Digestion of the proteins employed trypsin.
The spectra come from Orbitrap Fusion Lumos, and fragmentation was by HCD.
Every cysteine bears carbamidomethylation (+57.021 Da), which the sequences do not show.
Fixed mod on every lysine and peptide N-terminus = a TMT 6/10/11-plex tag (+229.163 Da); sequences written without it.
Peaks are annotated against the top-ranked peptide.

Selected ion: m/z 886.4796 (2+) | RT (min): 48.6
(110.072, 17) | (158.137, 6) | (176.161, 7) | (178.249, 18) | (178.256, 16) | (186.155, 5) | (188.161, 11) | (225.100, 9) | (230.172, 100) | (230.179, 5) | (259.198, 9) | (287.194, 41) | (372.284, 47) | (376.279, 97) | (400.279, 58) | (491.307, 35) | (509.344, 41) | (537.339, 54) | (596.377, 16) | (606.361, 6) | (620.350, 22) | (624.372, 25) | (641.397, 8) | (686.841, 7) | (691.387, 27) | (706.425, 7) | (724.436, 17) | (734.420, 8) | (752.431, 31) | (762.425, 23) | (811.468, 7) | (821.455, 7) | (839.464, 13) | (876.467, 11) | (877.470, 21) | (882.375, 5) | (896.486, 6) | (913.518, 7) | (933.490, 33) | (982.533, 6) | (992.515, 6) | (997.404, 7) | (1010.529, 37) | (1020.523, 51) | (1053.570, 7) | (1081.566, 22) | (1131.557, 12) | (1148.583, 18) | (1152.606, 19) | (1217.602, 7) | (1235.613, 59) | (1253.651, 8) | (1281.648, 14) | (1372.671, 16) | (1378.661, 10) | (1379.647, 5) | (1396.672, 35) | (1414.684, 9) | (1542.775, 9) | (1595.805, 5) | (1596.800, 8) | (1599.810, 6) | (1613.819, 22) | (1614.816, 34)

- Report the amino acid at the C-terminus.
  Lysine, K.

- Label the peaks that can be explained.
  110.072 (imm(H)), 225.100 (int(HS)), 230.172 (whole tag), 259.198 (a(1)), 287.194 (b(1)), 372.284 (a(2)), 376.279 (y(1)), 400.279 (b(2)), 491.307 (y(2)), 509.344 (a(3)), 537.339 (b(3)), 596.377 (a(4)), 606.361 (b(4)-H2O), 620.350 (y(3)), 624.372 (b(4)), 686.841 (y(11) 2+), 691.387 (y(4)), 724.436 (a(5)), 734.420 (b(5)-H2O), 752.431 (b(5)), 762.425 (y(5)), 811.468 (a(6)), 821.455 (b(6)-H2O), 839.464 (b(6)), 876.467 (y(6)), 877.470 (prec-H2O 2+), 896.486 (b(7)), 933.490 (y(7)), 982.533 (a(8)), 992.515 (b(8)-H2O), 1010.529 (b(8)), 1020.523 (y(8)), 1053.570 (a(9)), 1081.566 (b(9)), 1131.557 (y(9)-NH3), 1148.583 (y(9)), 1152.606 (b(10)), 1217.602 (y(10)-H2O), 1235.613 (y(10)), 1253.651 (a(11)), 1281.648 (b(11)), 1372.671 (y(11)), 1378.661 (b(12)-H2O), 1379.647 (b(12)-NH3), 1396.672 (b(12))

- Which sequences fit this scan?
  GLHSQSGNAAEDK
Estimated confidence: 99%

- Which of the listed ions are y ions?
  y1, y2, y3, y4, y5, y6, y7, y8, y9, y10 and y11.

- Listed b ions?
  b1, b2, b3, b4, b5, b6, b7, b8, b9, b10, b11 and b12.